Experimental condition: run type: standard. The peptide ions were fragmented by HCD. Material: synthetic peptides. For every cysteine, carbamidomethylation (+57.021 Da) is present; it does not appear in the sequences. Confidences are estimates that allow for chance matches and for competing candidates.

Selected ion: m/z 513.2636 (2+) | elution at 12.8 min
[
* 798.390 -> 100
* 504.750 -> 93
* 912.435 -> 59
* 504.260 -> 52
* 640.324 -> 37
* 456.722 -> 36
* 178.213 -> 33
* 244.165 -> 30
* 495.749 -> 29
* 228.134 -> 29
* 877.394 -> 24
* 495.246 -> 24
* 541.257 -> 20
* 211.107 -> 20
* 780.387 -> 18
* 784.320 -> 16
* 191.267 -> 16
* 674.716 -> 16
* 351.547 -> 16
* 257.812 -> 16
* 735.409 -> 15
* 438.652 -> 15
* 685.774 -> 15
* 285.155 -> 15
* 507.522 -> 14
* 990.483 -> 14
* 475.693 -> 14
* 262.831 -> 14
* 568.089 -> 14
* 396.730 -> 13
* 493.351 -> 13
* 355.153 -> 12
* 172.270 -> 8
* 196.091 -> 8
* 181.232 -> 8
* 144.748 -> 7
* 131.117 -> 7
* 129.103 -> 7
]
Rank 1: INGTVCHPK (0.99)
Modified residues: only the fixed ones
Molecular formula: C43H72N14O13S
Monoisotopic mass: 1024.5124 Da
Precursor mass error: +0.2 ppm
Cleavages seen: 6 of 8
Neutral mass: 1024.513 Da
Residues the ladder does not order: C6-H7, P8-K9
Peaks accounted for:
* 798.390 = y7+
* 504.750 = precursor-NH3++
* 912.435 = y8+
* 504.260 = precursor-H2O++
* 640.324 = y5+
* 456.722 = y8++
* 244.165 = y2+
* 228.134 = b2+
* 541.257 = y4+
* 211.107 = b2-NH3+
* 780.387 = y7-H2O+
* 285.155 = b3+
* 129.103 = y1-H2O+